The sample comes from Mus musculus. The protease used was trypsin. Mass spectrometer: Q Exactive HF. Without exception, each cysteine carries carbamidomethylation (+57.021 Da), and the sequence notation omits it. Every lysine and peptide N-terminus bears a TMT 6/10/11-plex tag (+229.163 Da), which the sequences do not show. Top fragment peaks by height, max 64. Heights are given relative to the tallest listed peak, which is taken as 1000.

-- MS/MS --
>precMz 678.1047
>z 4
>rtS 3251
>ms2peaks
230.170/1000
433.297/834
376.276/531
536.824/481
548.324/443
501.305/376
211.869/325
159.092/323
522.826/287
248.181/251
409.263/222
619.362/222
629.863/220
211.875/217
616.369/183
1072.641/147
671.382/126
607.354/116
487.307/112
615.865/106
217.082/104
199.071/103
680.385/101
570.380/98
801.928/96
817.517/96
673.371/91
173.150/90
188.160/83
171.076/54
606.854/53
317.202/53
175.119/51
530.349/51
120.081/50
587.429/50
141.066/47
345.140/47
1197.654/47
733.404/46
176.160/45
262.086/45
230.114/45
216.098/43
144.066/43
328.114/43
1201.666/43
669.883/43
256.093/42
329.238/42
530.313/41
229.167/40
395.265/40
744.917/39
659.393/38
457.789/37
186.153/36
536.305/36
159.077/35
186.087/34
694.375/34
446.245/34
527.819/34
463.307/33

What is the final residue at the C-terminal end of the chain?
Lysine (K)

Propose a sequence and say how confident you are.
- KTEPSAWTQDTGDTNAN[Deamidated]GK (firm)

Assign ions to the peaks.
141.066 int(SA-H2O); 159.077 int(SA); 159.092 immonium W; 186.087 int(NA); 199.071 int(DT-H2O); 216.098 int(TN); 217.082 int(DT); 230.114 int(TQ); 230.170 intact tag; 345.140 int(TQD); 376.276 y1; 409.263 b3++; 433.297 y2; 457.789 b4++; 501.305 b5++; 527.819 b6-H2O++; 530.313 y3-H2O; 536.824 b6++; 548.324 y3; 587.429 b1; 619.362 y4; 629.863 b7++; 671.382 b8-H2O++; 680.385 b8++; 733.404 y5; 801.928 b10++; 817.517 b3; 1072.641 b6

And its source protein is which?
Protein LYRIC (Mtdh, Q80WJ7), residues 313 to 331.

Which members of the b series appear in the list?
b1, b3, b4, b5, b6, b7, b8 and b10.